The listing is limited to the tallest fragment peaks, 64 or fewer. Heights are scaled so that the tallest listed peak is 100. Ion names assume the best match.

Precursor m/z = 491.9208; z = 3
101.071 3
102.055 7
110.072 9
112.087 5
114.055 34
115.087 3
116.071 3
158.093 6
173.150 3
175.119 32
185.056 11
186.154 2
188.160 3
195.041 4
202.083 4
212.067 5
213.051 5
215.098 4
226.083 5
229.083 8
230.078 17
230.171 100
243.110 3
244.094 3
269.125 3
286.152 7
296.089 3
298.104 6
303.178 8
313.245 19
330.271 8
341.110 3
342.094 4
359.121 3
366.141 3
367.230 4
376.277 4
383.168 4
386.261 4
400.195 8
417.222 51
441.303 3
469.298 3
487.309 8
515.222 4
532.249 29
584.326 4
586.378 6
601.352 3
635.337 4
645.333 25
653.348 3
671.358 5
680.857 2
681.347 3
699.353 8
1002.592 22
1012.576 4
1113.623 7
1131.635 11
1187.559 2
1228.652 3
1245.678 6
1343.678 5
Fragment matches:
y1 +R 175.12
y2 +Q 303.18
y3 +N 417.22
y4 +D 532.25
y5 +L 645.33
y6 +K(+229.16) 1002.59
y7 +E 1131.64
y8 +N 1245.68
y9^2 +D 680.86
b1 +(+42.01)-A 114.06
b2 +D 229.08
y1-NH3 158.09
y2-NH3 286.15
y3-NH3 400.20
y4-NH3 515.22
y7-H2O 1113.62
y8-NH3 1228.65
y9-NH3 1343.68
int. DN-CO 202.08
int. NE-H2O 226.08
int. DN 230.08
int. NQ 243.11
int. NE 244.09
int. DNE-H2O 341.11
int. DNE 359.12
int. EK(+229.16)-H2O 469.30
int. EK(+229.16) 487.31
int. K(+229.16)LD 586.38
int. NEK(+229.16) 601.35
Q immonium 101.07
E immonium 102.06
R-NH3 immonium 112.09
whole tag 230.17
Likeliest peptide: (+42.01)-ADNEK(+229.16)LDNQR
Conf.: very strong
Molecular formula: C57[13C]4H101N18[15N]O23
Monoisotopic mass: 1472.7422 Da
Bond coverage: 9 of 9
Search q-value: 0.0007
Source protein: Importin subunit alpha-3 (KPNA4, O00629)
Observed mass: 1472.741 Da
Order not shown by the fragments: none

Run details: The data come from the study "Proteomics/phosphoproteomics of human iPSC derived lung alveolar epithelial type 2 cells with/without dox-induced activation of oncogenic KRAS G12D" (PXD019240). The sample was sourced from Homo sapiens. Experimental condition: strain: iPSC line with NKX2-1 GFP and SFTPC tdTomato reporters; material: iPSC-derived alveolar epithelial type 2 cells; genotype: doxycycline-inducible KRAS G12D in AAVS1; extract: whole proteome; tmt mix: doxycycline vs vehicle. Digestion was done with trypsin. Mass spectrometer: Q Exactive HF-X. The software merged each recognised isotope cluster into one peak at charge 1.